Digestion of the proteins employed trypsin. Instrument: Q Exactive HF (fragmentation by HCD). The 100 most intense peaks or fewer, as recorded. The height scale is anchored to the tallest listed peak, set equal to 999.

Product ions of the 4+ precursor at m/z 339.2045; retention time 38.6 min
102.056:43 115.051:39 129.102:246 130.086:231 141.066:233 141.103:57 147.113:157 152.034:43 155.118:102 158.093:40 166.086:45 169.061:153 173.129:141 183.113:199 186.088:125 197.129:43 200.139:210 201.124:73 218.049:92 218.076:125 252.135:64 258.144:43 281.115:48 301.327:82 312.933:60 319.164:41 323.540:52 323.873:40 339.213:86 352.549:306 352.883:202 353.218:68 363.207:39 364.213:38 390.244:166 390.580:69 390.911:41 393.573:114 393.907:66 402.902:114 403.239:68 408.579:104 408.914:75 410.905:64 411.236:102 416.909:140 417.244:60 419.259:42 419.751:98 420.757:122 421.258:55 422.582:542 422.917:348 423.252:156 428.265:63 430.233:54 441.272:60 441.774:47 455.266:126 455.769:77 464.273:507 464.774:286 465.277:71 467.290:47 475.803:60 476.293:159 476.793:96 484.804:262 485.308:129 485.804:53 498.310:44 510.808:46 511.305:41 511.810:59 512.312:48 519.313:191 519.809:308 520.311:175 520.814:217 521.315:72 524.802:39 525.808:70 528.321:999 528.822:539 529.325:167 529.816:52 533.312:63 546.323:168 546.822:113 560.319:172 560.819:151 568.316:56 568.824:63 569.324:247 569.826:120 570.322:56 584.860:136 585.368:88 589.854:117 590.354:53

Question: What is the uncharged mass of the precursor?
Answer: 1352.789 Da, the result of (m/z minus 1.00728) times 4.

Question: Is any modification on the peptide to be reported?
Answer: No, nothing to report.

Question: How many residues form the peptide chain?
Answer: Residues: 12.

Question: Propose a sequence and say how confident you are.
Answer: ANLSLLRRPGEK, probability 99%

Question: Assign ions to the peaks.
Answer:
| m/z | ion |
|---|---|
| 102.056 | imm E |
| 129.102 | y1-H2O |
| 130.086 | y1-NH3 |
| 147.113 | y1 |
| 158.093 | a2 |
| 169.061 | b2-NH3 |
| 186.088 | b2 |
| 258.144 | y2-H2O |
| 323.540 | y8+++ |
| 323.873 | y8+++ iso1 |
| 352.549 | y9+++ |
| 352.883 | y9+++ iso1 |
| 353.218 | y9+++ iso2 |
| 363.207 | y6-NH3++ |
| 390.244 | y10+++ |
| 390.580 | y10+++ iso1 |
| 390.911 | y10+++ iso2 |
| 419.259 | y7-H2O++ |
| 419.751 | y7-NH3++ |
| 428.265 | y7++ |
| 430.233 | y4 |
| 475.803 | y8-H2O++ |
| 476.293 | y8-NH3++ |
| 476.793 | y8-NH3++ iso1 |
| 484.804 | y8++ |
| 485.308 | y8++ iso1 |
| 519.313 | y9-H2O++ |
| 519.809 | y9-NH3++ |
| 520.311 | y9-NH3++ iso1 |
| 520.814 | y9-NH3++ iso2 |
| 521.315 | y9-NH3++ iso3 |
| 528.321 | y9++ |
| 528.822 | y9++ iso1 |
| 529.325 | y9++ iso2 |
| 568.316 | y5-H2O |
| 584.860 | y10++ |